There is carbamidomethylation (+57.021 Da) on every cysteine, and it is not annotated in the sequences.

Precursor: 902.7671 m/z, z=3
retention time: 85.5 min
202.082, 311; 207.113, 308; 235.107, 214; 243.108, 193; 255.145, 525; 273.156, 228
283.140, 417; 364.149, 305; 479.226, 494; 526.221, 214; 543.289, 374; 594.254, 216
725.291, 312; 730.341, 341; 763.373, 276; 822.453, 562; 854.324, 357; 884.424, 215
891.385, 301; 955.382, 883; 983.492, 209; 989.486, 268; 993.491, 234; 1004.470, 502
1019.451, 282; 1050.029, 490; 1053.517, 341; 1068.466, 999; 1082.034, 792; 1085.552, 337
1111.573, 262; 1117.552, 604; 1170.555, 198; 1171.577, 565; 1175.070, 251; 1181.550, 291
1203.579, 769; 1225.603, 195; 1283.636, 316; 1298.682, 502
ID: GGSVGDAGGAADRVINQILTEMDGM[Oxidation]GAK (very high)
Calculated monoisotopic mass: 2705.2749 Da | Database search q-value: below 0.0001 | Source protein: vesicle-fusing ATPase (A0A7M7G6V3) | Protein positions: 585-612 | Organism: Nasonia vitripennis | Measured neutral mass: 2705.279 Da
Peak annotations: b3 = 202.082 | internal NQ = 243.108 | b4-H2O = 283.140 | y5 = 479.226 | b7-H2O = 526.221 | y6 = 594.254 | y7 = 725.291 | b17(2+) = 763.373 | y8 = 854.324 | y9-CH4SO = 891.385 | y9 = 955.382 | y18(2+) = 989.486 | y10-CH4SO = 1004.470 | y21-CH4SO(2+) = 1050.029 | y20(2+) = 1053.517 | y10 = 1068.466 | y21(2+) = 1082.034 | y22-CH4SO(2+) = 1085.552 | y22(2+) = 1117.552 | b14 = 1170.555 | y24-CH4SO(2+) = 1171.577 | y23(2+) = 1175.070 | y11 = 1181.550 | y24(2+) = 1203.579 | b15 = 1283.636

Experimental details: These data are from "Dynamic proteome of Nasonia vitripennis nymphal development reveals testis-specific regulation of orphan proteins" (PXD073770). Sample organism: Nasonia vitripennis. Enzyme: trypsin. Instrument = Q Exactive HF.